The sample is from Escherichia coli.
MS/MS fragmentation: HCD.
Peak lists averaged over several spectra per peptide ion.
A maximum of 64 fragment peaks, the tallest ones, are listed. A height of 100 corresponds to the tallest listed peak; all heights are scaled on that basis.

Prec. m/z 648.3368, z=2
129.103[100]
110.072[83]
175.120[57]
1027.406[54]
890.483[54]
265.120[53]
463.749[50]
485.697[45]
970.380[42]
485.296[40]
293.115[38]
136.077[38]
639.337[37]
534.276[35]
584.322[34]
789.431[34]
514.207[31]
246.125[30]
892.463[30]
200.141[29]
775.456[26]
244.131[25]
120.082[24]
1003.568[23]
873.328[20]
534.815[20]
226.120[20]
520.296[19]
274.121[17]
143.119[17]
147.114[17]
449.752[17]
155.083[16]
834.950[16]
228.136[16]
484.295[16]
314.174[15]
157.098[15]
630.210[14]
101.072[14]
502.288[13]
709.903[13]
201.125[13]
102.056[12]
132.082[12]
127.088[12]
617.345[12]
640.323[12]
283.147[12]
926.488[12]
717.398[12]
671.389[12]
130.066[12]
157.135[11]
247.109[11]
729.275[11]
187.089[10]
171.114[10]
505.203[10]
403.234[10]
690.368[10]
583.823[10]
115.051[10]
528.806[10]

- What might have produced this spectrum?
  1. EYIDKLMVER [secure, 99%]

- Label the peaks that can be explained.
  102.056,a1
136.077,immonium Y
175.120,y1
265.120,a2
293.115,b2
403.234,y3
502.288,y8 2+
534.276,y4
583.823,y9 2+
639.337,p-H2O 2+
775.456,y6
890.483,y7
1003.568,y8

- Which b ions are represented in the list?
  b2.

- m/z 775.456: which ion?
  m/z 775.456 is due to y6, that is, the last 6 residues (KLMVER), charge 1+.

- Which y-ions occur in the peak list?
  y1, y3, y4, y6, y7, y8 and y9.